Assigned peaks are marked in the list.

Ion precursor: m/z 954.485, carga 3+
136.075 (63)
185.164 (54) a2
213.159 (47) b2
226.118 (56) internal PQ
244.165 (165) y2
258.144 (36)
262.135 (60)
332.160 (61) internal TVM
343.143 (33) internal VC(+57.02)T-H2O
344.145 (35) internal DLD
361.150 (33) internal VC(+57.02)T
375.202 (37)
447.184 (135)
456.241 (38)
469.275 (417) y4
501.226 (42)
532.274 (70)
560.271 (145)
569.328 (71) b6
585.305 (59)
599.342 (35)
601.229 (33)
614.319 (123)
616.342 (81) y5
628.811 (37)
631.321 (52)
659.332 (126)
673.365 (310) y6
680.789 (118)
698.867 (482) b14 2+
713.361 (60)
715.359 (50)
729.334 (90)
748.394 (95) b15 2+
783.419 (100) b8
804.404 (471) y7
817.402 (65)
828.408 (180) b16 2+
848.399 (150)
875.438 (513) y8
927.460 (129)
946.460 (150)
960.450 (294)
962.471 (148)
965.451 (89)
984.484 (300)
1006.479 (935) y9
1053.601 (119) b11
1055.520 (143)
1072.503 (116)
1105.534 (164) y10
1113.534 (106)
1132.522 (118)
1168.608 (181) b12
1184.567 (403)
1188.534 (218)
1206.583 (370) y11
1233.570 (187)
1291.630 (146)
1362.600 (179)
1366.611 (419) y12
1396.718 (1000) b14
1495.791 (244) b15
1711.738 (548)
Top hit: VIAEGVVDKAADLDVC(+57.02)TVMAMGFPQPK, almost certain, 99%
PTMs: carbamidomethylation on C16; Calculated mass: 2860.4173 Da; Matched intensity: 58%; Bonds covered: 16 of 26; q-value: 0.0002; Protein: 3-hydroxyacyl-CoA dehydrogenase (PPAR00522_LOCUS4198, A0A7S0UTE4); Location: 650-676; Measured neutral mass: 2860.433 Da; Order not fixed by the main ion series: V1-I2, A3-V6, V7-D8, K9-A11, L13-D14, P24-Q25, P26-K27

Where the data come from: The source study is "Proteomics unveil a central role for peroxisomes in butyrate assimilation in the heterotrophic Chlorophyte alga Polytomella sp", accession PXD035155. Source organism: Polytomella sp. SAG 198.80. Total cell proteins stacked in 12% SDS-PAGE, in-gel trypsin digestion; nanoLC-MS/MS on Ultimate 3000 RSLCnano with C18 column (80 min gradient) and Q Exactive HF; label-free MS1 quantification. Sample details: strain: SAG 198.80; material: cells; medium: HBP medium with butyrate (1 gC/L); time: exponential growth phase. The enzyme used for digestion was trypsin. The peptides were measured on Q Exactive HF.